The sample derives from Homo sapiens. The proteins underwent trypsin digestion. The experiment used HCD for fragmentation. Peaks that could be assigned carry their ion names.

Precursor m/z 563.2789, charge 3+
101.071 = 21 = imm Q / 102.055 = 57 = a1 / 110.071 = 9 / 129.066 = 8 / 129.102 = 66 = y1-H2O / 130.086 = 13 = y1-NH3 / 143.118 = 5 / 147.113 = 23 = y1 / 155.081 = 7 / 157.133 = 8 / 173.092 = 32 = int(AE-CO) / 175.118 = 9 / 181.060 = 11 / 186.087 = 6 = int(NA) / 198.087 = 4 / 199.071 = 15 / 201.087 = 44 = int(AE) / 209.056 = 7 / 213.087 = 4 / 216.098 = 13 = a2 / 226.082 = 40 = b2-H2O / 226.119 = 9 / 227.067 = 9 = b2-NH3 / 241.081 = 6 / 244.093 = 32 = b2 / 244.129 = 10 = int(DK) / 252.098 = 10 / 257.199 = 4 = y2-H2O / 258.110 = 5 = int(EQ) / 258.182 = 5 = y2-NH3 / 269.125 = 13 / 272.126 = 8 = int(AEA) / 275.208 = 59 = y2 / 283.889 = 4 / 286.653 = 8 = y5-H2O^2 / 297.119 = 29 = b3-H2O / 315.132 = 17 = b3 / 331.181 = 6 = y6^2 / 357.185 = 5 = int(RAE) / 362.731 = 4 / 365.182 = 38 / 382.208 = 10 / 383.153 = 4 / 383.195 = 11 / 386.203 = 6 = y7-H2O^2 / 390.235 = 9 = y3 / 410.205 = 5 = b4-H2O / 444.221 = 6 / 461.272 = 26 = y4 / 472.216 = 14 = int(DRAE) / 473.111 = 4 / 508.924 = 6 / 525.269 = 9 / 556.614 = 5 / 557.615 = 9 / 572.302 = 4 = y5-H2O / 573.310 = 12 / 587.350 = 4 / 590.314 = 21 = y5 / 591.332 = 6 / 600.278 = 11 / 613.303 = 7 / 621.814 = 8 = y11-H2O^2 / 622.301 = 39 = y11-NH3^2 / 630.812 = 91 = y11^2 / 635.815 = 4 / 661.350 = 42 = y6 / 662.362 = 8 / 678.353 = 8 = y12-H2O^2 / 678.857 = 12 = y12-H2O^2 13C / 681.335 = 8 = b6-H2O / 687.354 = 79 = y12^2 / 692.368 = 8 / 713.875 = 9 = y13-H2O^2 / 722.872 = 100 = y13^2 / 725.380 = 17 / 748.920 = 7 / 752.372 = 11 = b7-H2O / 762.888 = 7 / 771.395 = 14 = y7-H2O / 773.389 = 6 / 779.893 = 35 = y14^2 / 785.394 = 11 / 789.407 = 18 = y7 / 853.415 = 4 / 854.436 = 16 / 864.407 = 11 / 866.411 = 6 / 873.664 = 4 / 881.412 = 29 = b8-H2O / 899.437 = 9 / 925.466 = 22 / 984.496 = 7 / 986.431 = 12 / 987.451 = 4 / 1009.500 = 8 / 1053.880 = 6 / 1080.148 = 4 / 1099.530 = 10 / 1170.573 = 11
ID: ENALDRAEQAEADKK
Est. probability: 50%
Also possible: ENAIDRAEQAEADKK - 50%
The I/L forms fit the peaks equally well.